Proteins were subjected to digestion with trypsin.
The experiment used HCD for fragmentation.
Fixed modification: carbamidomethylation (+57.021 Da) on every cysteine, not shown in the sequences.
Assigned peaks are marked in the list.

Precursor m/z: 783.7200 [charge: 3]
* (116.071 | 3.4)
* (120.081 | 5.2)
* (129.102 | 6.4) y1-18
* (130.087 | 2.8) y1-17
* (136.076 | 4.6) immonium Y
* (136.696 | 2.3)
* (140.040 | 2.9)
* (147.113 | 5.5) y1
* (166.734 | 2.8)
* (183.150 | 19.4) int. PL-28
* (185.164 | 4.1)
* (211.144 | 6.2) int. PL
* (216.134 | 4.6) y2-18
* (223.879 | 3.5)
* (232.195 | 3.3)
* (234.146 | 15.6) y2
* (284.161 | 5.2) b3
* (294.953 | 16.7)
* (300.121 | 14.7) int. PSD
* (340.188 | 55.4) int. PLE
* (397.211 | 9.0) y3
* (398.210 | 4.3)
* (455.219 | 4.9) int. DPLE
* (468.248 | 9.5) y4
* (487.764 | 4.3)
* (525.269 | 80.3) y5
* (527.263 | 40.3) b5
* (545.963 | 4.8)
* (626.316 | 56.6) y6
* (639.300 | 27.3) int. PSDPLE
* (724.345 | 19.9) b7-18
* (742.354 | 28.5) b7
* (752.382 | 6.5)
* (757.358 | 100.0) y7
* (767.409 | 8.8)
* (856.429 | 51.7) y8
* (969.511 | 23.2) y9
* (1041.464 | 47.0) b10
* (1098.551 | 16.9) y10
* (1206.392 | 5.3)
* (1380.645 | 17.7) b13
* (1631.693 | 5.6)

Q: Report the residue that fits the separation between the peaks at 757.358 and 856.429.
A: Gap: 99.071 | Match: valine (V) | Residue mass: 99.068

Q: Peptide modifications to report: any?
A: None to report.

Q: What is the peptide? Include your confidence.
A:
1. SPVGWSQPSDPLELVMTGAYSK [very strong, 99%]